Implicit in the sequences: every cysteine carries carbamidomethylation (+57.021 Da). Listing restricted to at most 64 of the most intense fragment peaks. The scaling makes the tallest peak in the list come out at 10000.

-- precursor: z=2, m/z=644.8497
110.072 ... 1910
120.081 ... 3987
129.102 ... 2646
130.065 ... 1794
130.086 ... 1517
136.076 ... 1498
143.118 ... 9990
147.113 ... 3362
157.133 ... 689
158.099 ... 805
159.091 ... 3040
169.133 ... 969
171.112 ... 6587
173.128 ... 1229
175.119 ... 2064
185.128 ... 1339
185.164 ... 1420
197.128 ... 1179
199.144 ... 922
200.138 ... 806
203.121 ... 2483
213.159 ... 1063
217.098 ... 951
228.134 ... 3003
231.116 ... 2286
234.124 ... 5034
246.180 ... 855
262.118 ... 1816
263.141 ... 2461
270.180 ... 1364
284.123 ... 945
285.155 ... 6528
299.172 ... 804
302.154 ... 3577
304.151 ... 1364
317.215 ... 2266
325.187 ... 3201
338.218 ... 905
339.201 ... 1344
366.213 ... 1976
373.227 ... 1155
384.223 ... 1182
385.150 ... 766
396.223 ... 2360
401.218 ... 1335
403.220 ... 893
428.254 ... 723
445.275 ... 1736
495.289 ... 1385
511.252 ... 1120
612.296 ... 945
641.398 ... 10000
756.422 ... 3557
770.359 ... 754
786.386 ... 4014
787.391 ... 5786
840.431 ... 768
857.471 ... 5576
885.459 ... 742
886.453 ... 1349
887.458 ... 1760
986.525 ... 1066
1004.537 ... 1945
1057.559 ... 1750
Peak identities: 147.113: y1+ +K, 246.180: y2+ +V, 317.215: y3+ +A, 445.275: y4+ +Q, 641.398: y6+ +PV, 756.422: y7+ +D, 857.471: y8+ +T, 1004.537: y9+ +F, 171.112: b2+ +GL, 285.155: b3+ +N, 129.102: y1-H2O+, 130.086: y1-NH3+, 986.525: y9-H2O+, 143.118: a2+, 169.133: int. PV-CO, 197.128: int. PV, 200.138: int. LN-CO, 228.134: int. LN, 234.124: int. NF-CO, 262.118: int. NF, 299.172: int. VQA, 325.187: int. PVQ, 396.223: int. PVQA, 495.289: int. PVQAV, 120.081: F immonium
Top hit: GLNFTDPVQAVK
Confidence in the match: confident, 99%
Modified residues: none; Theoretical neutral mass: 1287.6823 Da; Precursor mass error: +2.0 ppm; Intensity explained: 57%; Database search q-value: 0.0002; Residues whose order the peaks leave open: G1-L2, P7-V8

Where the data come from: Proteins were cut into peptides with trypsin. Recorded with HCD fragmentation (instrument: Q Exactive).